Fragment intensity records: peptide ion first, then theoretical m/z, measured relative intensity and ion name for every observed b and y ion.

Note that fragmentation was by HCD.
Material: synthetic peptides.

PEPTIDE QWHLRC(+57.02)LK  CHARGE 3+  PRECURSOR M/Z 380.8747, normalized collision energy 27
147.113|30 "y1"
260.197|4 "y2"
288.668|15 "y4(2+)"
345.210|70 "y5(2+)"
361.198|4 "b5(2+)"
413.739|100 "y6(2+)"
420.228|6 "y3"
441.214|3 "b6(2+)"
452.204|1 "b3"
497.756|32 "b7(2+)"
506.779|22 "y7(2+)"
576.329|10 "y4"
689.413|15 "y5"
826.472|2 "y6"

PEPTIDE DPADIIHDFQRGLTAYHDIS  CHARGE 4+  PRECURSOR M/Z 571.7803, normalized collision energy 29
106.050|9 "y1"
110.071|17 "immonium H"
213.087|27 "b2"
219.134|12 "y2"
284.124|14 "b3"
381.693|4 "b7(2+)"
399.151|8 "b4"
460.230|3 "y8(2+)"
471.220|4 "y4"
488.740|44 "y9(2+)"
512.235|6 "b5"
512.740|3 "b9(2+)"
527.267|1 "b14(3+)"
553.934|15 "y14(3+)"
591.629|26 "y15(3+)"
625.319|2 "b6"
629.323|12 "y16(3+)"
630.820|2 "y11(2+)"
634.283|2 "y5"
650.987|26 "b17(3+)"
667.666|35 "y17(3+)"
683.331|2 "b12(2+)"
689.329|23 "b18(3+)"
691.345|100 "y18(3+)"
704.354|7 "y12(2+)"
723.696|11 "y19(3+)"
761.868|14 "y13(2+)"
762.378|12 "b7"
806.368|1 "y7"
825.915|3 "b15(2+)"
830.397|13 "y14(2+)"
886.939|3 "y15(2+)"
907.447|2 "b16(2+)"
943.481|1 "y16(2+)"

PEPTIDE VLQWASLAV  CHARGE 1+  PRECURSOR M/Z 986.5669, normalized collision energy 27
189.123|2 "y2"
213.160|10 "b2"
302.207|2 "y3"
341.218|87 "b3"
389.239|4 "y4"
460.277|2 "y5"
527.298|38 "b4"
598.335|100 "b5"
646.356|30 "y6"
685.367|59 "b6"
774.414|12 "y7"
798.451|66 "b7"
869.488|89 "b8"

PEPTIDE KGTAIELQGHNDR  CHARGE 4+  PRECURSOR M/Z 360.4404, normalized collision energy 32
175.119|79 "y1"
186.124|21 "b2"
271.128|31 "y4(2+)"
287.171|10 "b3"
290.146|15 "y2"
299.638|22 "y5(2+)"
358.208|96 "b4"
363.668|8 "y6(2+)"
404.189|59 "y3"
420.210|12 "y7(2+)"
471.293|19 "b5"
484.731|4 "y8(2+)"
541.248|25 "y4"
598.269|100 "y5"
600.335|4 "b6"
726.328|31 "y6"
839.412|2 "y7"

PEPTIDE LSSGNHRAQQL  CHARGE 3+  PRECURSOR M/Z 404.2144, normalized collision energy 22
132.102|3 "y1"
201.123|8 "b2"
260.160|2 "y2"
376.694|1 "b7(2+)"
462.244|3 "y8(2+)"
476.241|5 "b9(2+)"
505.760|42 "y9(2+)"
540.271|23 "b10(2+)"
549.276|100 "y10(2+)"
615.357|1 "y5"

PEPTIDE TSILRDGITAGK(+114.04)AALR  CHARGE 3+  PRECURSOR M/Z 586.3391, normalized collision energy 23
175.119|21 "y1"
189.087|22 "b2"
288.203|20 "y2"
336.711|9 "y5(2+)"
359.240|28 "y3"
365.222|37 "y6(2+)"
400.741|53 "y7(2+)"
430.277|45 "y4"
451.264|82 "y8(2+)"
479.272|37 "b9(2+)"
514.790|26 "b10(2+)"
543.301|14 "b11(2+)"
571.356|23 "b5"
664.370|28 "b12(2+)"
686.383|12 "b6"
699.889|16 "b13(2+)"
728.423|51 "y13(2+)"
729.437|100 "y6"
735.407|15 "b14(2+)"
743.405|23 "b7"
784.965|64 "y14(2+)"
791.949|37 "b15(2+)"
800.474|41 "y7"
828.481|24 "y15(2+)"
856.489|73 "b8"
901.521|41 "y8"
957.536|40 "b9"
1028.573|18 "b10"
1085.595|16 "b11"